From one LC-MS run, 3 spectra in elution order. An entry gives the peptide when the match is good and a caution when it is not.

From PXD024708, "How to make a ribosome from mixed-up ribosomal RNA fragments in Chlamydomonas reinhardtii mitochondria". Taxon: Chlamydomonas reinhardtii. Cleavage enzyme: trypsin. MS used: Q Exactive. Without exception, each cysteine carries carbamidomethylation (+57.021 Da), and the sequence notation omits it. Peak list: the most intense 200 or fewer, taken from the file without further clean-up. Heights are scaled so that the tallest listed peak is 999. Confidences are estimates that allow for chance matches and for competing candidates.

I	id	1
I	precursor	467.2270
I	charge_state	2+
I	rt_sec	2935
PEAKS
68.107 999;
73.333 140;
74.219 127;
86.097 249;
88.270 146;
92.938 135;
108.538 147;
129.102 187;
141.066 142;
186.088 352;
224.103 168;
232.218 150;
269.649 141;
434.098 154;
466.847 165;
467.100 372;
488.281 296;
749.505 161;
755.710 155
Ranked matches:
1. ANMEELAR 60%
Peak labels: 488.281 y4; 186.088 b2; 86.097 immonium L/I

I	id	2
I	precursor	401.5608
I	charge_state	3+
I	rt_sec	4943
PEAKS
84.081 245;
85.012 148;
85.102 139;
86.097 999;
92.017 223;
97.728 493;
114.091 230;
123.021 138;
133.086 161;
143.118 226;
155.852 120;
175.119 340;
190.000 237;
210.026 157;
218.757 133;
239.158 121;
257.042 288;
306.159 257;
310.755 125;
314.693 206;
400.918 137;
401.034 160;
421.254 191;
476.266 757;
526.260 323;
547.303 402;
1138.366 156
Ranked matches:
1. KREELAGLMR 90%
Elemental formula: C50H91N17O15S; Stretches of unproven order: K1-L5, G7-L8
Peak labels: 175.119 y1; 306.159 y2; 476.266 y4; 547.303 y5; 526.260 b4-NH3; 84.081 immonium K-NH3; 86.097 immonium L/I

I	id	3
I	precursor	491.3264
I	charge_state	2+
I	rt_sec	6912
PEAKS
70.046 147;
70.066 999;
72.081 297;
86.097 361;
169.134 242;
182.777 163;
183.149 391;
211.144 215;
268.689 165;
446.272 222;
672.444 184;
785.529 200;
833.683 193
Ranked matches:
1. VPLLLTLGR 85%
Elemental formula: C46H84N12O11; Stretches of unproven order: V1-P2, T6-R9
Peak labels: 446.272 y4; 672.444 y6; 785.529 y7; 169.134 a2; 183.149 internal-PL-CO; 211.144 internal-PL; 70.066 immonium P; 72.081 immonium V; 86.097 immonium L/I